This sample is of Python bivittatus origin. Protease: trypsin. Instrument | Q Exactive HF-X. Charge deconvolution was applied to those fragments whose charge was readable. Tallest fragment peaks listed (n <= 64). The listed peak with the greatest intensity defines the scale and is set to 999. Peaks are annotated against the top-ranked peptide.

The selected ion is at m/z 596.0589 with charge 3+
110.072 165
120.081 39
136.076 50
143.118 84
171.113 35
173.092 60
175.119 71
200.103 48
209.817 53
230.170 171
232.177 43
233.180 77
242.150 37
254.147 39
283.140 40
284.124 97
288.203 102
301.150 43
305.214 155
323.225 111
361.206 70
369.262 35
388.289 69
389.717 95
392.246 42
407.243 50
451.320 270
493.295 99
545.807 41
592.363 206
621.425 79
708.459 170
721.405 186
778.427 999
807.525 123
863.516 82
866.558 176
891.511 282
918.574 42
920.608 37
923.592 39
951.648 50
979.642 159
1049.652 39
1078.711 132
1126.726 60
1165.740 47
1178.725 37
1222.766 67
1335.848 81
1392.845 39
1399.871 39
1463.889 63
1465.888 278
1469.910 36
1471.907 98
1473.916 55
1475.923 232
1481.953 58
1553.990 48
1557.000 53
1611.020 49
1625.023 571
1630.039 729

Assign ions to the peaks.
451.320: y1 +K[+304.2071]; 621.425: y3 +GL; 708.459: y4 +S; 807.525: y5 +V; 920.608: y6 +I; 1049.652: y7 +E; 369.262: b1^2+ +[+304.2071]-K[+304.2071]; 866.558: b2 +E; 979.642: b3 +I; 1078.711: b4 +V; 1165.740: b5 +S; 1222.766: b6 +G; 1335.848: b7 +L; 951.648: a3; 305.214: cleaved tag

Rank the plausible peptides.
[+304.2071]-K[+304.2071]EIVSGLK[+304.2071] 0.99

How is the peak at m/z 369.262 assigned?
At m/z 369.262 the ion is b1^2+, which denotes the first residue (K), charge 2+.